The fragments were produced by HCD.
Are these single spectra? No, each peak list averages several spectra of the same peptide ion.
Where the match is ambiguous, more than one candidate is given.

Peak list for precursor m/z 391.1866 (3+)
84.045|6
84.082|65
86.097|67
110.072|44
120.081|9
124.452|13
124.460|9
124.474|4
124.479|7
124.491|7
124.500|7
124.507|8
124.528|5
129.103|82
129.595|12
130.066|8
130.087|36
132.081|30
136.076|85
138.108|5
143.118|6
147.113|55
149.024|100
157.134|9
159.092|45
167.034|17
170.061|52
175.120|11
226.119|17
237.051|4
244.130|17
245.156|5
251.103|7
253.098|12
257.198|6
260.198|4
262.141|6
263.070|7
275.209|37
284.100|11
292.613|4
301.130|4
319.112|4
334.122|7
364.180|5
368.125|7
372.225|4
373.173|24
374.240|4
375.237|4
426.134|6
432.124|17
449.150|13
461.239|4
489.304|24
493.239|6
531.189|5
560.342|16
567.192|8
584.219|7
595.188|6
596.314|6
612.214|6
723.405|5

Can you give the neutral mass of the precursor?
By the relation M = (m/z − 1.00728) × 3, M is 1170.538 Da.

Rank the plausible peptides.
WM[Oxidation]DYAVDKK [99%]

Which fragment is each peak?
84.082 → Imm-K-NH3
129.103 → y1-H2O+
129.595 → y2-NH3++
130.087 → y1-NH3+
136.076 → Imm-Y
138.108 → y2++
147.113 → y1+
159.092 → Imm-W
245.156 → y4++
257.198 → y2-H2O+
275.209 → y2+
334.122 → b2+
372.225 → y3-H2O+
426.134 → internal M[Oxidation]DY
449.150 → b3+
461.239 → y8-CH4SO++
489.304 → y4+
493.239 → y8++
560.342 → y5+
584.219 → a4+
612.214 → b4+
723.405 → y6+

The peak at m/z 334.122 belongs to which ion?
The annotation at m/z 334.122 is b2+, which stands for the first 2 residues (WM), charge 1+.

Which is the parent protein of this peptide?
Molybdate-binding protein ModA (modA, P37329), residues 86 to 94.

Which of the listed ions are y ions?
y1, y2, y4, y5, y6 and y8.

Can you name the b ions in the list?
b2, b3 and b4.